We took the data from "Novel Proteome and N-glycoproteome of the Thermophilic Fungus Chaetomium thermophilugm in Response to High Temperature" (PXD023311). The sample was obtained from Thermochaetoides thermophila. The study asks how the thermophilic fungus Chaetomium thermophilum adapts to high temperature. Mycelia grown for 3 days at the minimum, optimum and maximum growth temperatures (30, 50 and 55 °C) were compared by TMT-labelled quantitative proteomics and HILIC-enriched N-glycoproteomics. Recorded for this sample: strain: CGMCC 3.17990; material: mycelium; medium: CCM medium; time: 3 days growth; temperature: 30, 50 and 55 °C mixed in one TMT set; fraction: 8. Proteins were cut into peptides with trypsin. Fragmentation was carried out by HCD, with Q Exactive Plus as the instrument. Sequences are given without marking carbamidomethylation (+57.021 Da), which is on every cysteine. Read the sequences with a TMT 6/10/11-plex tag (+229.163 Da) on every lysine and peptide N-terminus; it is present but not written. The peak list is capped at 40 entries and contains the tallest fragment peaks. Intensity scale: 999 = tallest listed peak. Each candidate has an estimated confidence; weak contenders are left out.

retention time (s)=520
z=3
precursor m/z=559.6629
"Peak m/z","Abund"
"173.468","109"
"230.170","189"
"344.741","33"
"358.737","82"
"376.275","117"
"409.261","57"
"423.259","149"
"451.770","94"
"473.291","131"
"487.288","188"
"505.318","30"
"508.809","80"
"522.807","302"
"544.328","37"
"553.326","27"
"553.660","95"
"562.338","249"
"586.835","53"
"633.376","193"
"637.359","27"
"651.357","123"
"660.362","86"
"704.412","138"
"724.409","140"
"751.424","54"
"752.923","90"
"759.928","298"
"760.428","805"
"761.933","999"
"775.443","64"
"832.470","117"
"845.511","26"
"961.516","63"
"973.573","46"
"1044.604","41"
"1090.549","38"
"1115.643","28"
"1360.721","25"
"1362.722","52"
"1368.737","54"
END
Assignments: 376.275 = y_1 +K, 505.318 = y_2 +E, 562.338 = y_3 +G, 633.376 = y_4 +A, 704.412 = y_5 +A, 775.443 = y_6 +A, 832.470 = y_7 +G, 961.516 = y_8 +E, 1090.549 = y_9 +E, 358.737 = b_2(2+) +KE, 845.511 = b_3 +E, 423.259 = b_3(2+), 451.770 = b_4(2+) +G, 973.573 = b_5 +A, 487.288 = b_5(2+), 1044.604 = b_6 +A, 522.807 = b_6(2+), 1115.643 = b_7 +A, 586.835 = b_8(2+) +G, 651.357 = b_9(2+) +E, 544.328 = y_3-H2O, 553.660 = prec-H2O(3+), 230.170 = intact tag
Likeliest peptide: KEEGAAAGEK [99%]
Error: -2.7 ppm
Cleavages seen: 9 of 9
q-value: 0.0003
Taxon: Chaetomium thermophilum
Neutral mass: 1675.967 Da